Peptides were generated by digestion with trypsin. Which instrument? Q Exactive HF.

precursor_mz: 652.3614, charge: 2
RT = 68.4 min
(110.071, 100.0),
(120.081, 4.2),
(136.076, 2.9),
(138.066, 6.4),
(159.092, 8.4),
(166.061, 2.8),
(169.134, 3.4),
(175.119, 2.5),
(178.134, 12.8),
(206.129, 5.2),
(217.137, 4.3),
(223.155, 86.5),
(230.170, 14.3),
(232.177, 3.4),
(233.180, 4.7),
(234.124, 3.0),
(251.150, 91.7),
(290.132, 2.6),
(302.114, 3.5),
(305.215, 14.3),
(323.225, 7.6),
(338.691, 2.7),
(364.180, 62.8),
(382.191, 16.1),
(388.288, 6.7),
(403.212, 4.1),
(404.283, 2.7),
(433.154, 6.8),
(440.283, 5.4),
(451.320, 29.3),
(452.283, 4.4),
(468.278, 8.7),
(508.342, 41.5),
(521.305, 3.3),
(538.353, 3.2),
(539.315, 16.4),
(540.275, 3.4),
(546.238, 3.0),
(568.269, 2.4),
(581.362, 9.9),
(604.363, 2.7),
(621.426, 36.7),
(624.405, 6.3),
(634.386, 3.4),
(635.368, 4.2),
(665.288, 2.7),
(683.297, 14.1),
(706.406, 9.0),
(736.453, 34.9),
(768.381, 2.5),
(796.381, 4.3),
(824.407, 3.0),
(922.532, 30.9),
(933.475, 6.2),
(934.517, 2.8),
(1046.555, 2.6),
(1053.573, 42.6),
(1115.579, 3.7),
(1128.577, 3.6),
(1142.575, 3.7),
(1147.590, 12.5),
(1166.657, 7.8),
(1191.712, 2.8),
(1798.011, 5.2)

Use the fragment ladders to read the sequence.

Taking the precursor at m/z 652.3614 with its charge of 2+, we get a neutral mass of 1302.708 Da.

y ions read from the C-terminal end; the starting point is water plus a proton (19.018):
y1 451.320: +432.302 = K(+304.21)
y2 508.342: +57.022 = G
y3 621.426: +113.084 = L/I
y4 736.453: +115.027 = D
y5 922.532: +186.079 = W
y6 1053.573: +131.041 = M
y7 1166.657: +113.084 = L/I
Delta (MH+ - last y): 137.06 = H

For the b series, read from the N-terminus and start from a proton (1.007):
b2 251.150: +250.143 = possibly H + L/I (order not shown)
b3 382.191: +131.041 = M
b4 568.269: +186.078 = W
b5 683.297: +115.028 = D
b6 796.381: +113.084 = L/I
Difference between MH+ less water and the last b ion: 489.32 = possibly G + K(+304.21) (order not shown)

The peptide matched here is HLMWDLGK(tmtpro); its mass is calculated as 1302.708 Da. Telling L from I takes more than these masses.

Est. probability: 0.99
Identified fragments: 110.071 (Imm-H) | 159.092 (Imm-W) | 223.155 (a(2)) | 251.150 (b(2)) | 302.114 (int(WD)) | 305.215 (intact tag) | 364.180 (b(3)-H2O) | 382.191 (b(3)) | 433.154 (int(MWD)) | 451.320 (y(1)) | 508.342 (y(2)) | 540.275 (a(4)) | 546.238 (int(LMWD)) | 568.269 (b(4)) | 621.426 (y(3)) | 665.288 (b(5)-H2O) | 683.297 (b(5)) | 736.453 (y(4)) | 796.381 (b(6)) | 922.532 (y(5)) | 1053.573 (y(6)) | 1166.657 (y(7))